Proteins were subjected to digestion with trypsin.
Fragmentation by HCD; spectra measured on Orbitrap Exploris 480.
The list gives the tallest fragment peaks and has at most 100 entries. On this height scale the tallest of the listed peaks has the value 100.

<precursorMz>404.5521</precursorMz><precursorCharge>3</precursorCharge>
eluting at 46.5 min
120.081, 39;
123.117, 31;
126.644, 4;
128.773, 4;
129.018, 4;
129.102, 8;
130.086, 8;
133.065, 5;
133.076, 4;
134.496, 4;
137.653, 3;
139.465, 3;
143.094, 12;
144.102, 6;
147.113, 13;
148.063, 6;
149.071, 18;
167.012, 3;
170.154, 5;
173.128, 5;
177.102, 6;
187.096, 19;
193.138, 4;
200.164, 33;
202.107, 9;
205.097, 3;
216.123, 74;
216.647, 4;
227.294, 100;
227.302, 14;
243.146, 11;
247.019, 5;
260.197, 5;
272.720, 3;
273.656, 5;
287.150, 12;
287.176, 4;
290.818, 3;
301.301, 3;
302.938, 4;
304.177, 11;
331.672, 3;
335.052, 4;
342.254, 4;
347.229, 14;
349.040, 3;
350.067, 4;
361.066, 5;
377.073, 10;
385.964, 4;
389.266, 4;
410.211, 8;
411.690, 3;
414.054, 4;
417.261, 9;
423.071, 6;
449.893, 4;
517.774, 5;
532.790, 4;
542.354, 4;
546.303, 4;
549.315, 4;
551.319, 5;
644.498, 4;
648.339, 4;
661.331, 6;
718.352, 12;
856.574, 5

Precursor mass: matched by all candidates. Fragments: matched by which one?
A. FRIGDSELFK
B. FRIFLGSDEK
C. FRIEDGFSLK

Option: C; peptide: FRIEDGFSLK.

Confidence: 99%
Assignments: 147.113 y1, 260.197 y2, 347.229 y3, 551.319 y5, 532.790 y9^2, 304.177 b2, 417.261 b3, 546.303 b4, 273.656 b4^2, 661.331 b5, 718.352 b6, 129.102 y1-H2O, 130.086 y1-NH3, 648.339 y6-H2O, 287.150 b2-NH3, 389.266 a3, 120.081 immonium F